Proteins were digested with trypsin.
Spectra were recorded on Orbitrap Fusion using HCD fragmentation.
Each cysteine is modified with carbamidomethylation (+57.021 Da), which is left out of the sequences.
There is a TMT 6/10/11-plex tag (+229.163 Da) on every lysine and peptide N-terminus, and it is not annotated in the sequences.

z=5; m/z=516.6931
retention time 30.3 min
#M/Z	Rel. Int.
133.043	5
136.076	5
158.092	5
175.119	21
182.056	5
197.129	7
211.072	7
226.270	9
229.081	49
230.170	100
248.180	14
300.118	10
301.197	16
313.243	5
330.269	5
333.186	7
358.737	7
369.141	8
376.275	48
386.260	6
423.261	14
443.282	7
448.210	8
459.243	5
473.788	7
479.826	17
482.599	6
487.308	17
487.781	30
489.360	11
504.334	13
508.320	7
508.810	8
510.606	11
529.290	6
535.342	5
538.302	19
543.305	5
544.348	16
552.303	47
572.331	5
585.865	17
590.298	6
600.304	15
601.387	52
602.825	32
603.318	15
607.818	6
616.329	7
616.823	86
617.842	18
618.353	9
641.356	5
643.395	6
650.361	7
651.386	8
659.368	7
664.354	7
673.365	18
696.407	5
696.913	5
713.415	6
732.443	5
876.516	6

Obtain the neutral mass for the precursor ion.
2578.429 Da; that is (m/z − 1.00728) times 5.

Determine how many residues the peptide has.
The peptide has 13 residues.

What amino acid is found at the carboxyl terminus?
K, that is, lysine.

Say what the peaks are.
230.170 -> tag ion, 301.197 -> y3++, 358.737 -> b2++, 376.275 -> y1, 423.261 -> b3++, 479.826 -> y4++, 487.308 -> y2-NH3, 487.781 -> b4++, 504.334 -> y2, 535.342 -> y5-H2O++, 544.348 -> y5++, 552.303 -> b5++, 601.387 -> y3, 607.818 -> b6-H2O++, 616.823 -> b6++, 664.354 -> b7-H2O++, 673.365 -> b7++

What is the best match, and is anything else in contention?
EKEEEELM[Oxidation]EKPQK (0.99)

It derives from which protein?
Protein Red (IK, Q13123), residues 182 to 194.

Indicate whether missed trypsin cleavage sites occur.
1, after K2.